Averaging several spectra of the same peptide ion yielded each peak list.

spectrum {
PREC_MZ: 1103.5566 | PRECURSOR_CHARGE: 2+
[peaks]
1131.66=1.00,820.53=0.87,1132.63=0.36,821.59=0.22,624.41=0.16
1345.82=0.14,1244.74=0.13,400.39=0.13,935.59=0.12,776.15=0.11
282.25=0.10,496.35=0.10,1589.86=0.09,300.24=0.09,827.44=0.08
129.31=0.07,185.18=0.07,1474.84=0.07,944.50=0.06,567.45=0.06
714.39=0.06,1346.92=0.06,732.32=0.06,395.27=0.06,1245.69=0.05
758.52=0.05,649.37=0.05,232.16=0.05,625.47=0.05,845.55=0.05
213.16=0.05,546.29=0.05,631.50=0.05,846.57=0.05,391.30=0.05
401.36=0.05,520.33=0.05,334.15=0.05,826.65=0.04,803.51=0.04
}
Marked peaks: 232.16: y(2)+, 395.27: y(3)+, 496.35: y(4)+, 567.45: y(5)+, 624.41: y(6)+, 820.53: y(8)+, 935.59: y(9)+, 1131.66: y(11)+, 1244.74: y(12)+, 1345.82: y(13)+, 1474.84: y(14)+, 1589.86: y(15)+, 213.16: b(2)+, 300.24: b(3)+, 732.32: b(7)+, 803.51: y(8)-NH3+, 282.25: b(3)-H2O+, 714.39: b(7)-H2O+, 944.50: b(9)-H2O+, 185.18: a(2)+, 625.47: y(6)+ isotope, 821.59: y(8)+ isotope, 1132.63: y(11)+ isotope, 1245.69: y(12)+ isotope, 1346.92: y(13)+ isotope
Candidate: LVSVAM(+15.99)DETLPVDPVGATYGR - 99%
Elemental formula: C96H156N24O33S
Share of listed intensity explained: 82%
Cleavages seen: 14 of 20
Order taken from the database: L1-V2, V4-M6, P11-V12, P14-V15, G20-R21

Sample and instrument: The analysed material came from Zea mays. Fragmentation technique: HCD. Expect fragment mass errors of up to 0.5 m/z.